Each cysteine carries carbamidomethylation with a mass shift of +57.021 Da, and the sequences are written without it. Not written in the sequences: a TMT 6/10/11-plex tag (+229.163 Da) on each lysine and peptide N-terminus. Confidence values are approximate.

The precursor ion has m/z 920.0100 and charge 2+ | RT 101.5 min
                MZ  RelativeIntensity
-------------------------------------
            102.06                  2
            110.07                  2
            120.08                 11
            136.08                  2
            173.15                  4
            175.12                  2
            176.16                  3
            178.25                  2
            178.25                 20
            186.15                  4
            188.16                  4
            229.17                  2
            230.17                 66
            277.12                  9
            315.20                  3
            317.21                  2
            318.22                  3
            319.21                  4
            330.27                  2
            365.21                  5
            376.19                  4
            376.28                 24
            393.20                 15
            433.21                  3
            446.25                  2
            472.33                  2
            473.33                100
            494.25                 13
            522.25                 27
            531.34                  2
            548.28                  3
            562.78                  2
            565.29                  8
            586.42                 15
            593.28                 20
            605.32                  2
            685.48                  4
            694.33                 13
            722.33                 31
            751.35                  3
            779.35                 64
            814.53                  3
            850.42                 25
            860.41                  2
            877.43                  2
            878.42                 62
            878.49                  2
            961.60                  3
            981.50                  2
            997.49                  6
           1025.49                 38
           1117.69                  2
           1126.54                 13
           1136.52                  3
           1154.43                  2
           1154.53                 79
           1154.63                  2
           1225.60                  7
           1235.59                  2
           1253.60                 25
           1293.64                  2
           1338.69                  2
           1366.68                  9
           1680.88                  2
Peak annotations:
  376.28 y1 +K
  473.33 y2 +P
  586.42 y3 +L
  685.48 y4 +V
  814.53 y5 +E
  961.60 y6 +F
  1117.69 y8 +GV
  393.20 b1 +M[Dioxidation]
  522.25 b2 +E
  593.28 b3 +A
  722.33 b4 +E
  779.35 b5 +G
  878.42 b6 +V
  1025.49 b7 +F
  1154.53 b8 +E
  1253.60 b9 +V
  1366.68 b10 +L
  860.41 b6-H2O
  1136.52 b8-H2O
  1235.59 b9-H2O
  365.21 a1
  494.25 a2
  565.29 a3
  694.33 a4
  751.35 a5
  850.42 a6
  997.49 a7
  1126.54 a8
  1225.60 a9
  1338.69 a10
  277.12 internal FE
  376.19 internal VFE
  433.21 internal EGVF
  102.06 imm(E)
  120.08 imm(F)
  230.17 cleaved tag
Ranked matches:
1. M[Dioxidation]EAEGVFEVLPK - 90%
Precursor mass error: +8.3 ppm | Explained intensity: 89% | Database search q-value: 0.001 | Taxon: Desulfitobacterium hafniense | Order taken from the database: none

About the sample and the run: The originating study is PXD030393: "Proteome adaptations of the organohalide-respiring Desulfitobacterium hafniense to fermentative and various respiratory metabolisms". Organism of origin: Desulfitobacterium hafniense DCB-2. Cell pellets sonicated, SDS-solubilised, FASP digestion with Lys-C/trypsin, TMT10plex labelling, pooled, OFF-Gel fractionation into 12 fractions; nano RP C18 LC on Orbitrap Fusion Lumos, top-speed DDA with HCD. The protein sample was treated with trypsin for digestion. Precursors were fragmented using HCD; instrument: Orbitrap Fusion Lumos.